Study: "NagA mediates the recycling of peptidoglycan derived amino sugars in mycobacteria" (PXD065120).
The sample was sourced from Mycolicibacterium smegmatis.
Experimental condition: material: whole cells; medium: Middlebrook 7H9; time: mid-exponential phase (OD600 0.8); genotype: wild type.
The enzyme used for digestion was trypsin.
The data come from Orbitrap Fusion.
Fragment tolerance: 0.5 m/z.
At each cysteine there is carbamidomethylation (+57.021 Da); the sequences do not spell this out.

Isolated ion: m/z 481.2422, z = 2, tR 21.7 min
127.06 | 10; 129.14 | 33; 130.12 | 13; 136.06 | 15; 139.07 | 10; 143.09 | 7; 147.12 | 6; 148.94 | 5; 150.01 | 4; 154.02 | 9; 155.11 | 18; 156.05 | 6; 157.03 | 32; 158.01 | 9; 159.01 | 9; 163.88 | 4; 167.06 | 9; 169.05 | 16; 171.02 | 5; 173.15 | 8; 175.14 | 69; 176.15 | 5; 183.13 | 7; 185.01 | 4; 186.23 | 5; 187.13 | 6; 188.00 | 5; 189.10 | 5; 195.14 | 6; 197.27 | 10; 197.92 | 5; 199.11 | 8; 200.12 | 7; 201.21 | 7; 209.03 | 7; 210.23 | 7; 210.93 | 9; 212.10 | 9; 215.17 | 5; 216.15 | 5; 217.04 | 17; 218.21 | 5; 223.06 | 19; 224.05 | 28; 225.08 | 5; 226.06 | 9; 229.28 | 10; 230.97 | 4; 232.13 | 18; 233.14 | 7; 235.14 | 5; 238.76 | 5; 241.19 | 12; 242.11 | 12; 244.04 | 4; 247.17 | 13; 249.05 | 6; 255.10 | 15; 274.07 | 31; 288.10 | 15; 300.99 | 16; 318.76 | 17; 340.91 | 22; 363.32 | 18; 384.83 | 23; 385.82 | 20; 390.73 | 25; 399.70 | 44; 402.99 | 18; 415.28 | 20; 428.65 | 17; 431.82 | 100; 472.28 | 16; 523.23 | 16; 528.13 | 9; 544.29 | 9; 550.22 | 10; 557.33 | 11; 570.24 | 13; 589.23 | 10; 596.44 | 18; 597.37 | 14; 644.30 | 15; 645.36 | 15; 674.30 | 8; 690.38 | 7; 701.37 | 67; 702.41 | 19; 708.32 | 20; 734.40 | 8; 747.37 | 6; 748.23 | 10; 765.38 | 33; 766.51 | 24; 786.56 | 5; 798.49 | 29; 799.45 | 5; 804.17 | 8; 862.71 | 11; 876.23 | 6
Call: VPGSAM(ox)EVR 0.99
Chemical formula: C39H68N12O14S; Theoretical neutral mass: 960.4699 Da; Share of listed intensity explained: 26%; Cleavages seen: 7 of 8; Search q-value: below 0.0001; From protein: Glucose-6-phosphate 1-dehydrogenase (zwf, I7G198); Precursor neutral mass: 960.470 Da; Order not shown by the fragments: S4-A5
Peak annotations: y1 (175.14) | y2 (274.07) | y3 (402.99) | y4 (550.22) | y6 (708.32) | y7 (765.38) | y8(2+) (431.82) | b2 (197.27) | y1-H2O (157.03) | y6-H2O (690.38) | y7-H2O (747.37) | a2 (169.05) | a3 (226.06) | precursor-H2O(2+) (472.28)